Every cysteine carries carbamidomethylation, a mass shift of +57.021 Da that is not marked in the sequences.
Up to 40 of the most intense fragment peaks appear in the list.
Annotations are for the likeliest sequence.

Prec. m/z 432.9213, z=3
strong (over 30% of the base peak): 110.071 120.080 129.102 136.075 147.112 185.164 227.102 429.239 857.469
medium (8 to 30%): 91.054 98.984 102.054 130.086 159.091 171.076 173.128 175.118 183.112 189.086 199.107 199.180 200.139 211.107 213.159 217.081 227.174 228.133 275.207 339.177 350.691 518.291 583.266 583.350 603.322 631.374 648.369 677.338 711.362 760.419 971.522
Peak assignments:
y1 +K 147.112
y2 +K 275.207
y4 +QD 518.291
y5 +I 631.374
y6 +E 760.419
y7 +P 857.469
y7^2+ 429.239
b2 +VL 213.159
y1-18 129.102
y1-17 130.086
b6-18 648.369
a2 185.164
int PEIQD 583.266
int PEIQDK 711.362
immonium E 102.054
Candidate sequences:
#1 VLLNPEIQDKK: 0.99
Modified residues: none | Chemical formula: C58H101N15O18 | Monoisotopic mass: 1295.7449 Da | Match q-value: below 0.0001 | Protein: ATL (MEDL_2902, A0A8S3PUR0) | Protein positions: 41-51

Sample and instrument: The sample was taken from Mytilus edulis. Protease used: trypsin. The mass spectrometer used for acquisition was Q Exactive.